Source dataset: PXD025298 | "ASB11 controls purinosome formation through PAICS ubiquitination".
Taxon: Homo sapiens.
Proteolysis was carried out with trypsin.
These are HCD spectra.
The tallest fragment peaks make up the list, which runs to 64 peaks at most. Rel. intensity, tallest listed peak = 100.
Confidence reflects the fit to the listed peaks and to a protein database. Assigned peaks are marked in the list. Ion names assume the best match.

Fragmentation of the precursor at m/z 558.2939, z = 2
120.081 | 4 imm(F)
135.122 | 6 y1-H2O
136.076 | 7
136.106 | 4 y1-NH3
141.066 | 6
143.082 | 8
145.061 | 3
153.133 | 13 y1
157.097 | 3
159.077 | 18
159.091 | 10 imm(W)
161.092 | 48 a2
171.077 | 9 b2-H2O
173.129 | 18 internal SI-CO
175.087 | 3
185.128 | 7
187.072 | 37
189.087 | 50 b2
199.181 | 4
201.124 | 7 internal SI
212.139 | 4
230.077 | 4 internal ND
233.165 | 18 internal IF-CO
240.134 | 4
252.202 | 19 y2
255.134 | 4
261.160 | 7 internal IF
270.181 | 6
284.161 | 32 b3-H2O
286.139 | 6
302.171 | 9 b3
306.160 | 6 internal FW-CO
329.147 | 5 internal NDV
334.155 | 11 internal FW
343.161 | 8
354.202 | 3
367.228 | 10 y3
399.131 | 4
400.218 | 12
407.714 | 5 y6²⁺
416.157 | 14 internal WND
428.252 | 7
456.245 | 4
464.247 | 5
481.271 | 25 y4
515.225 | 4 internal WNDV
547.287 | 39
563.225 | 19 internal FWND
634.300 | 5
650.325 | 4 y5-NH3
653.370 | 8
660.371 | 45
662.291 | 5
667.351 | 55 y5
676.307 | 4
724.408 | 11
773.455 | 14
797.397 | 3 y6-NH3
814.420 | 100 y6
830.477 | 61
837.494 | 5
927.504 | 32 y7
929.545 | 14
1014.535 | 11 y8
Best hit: TSIFWNDVK(+6.02)
Certainty: 0.99
Competing matches: none
Intensity explained: 60%
Observed mass: 1114.573 Da
Residues whose order the peaks leave open: none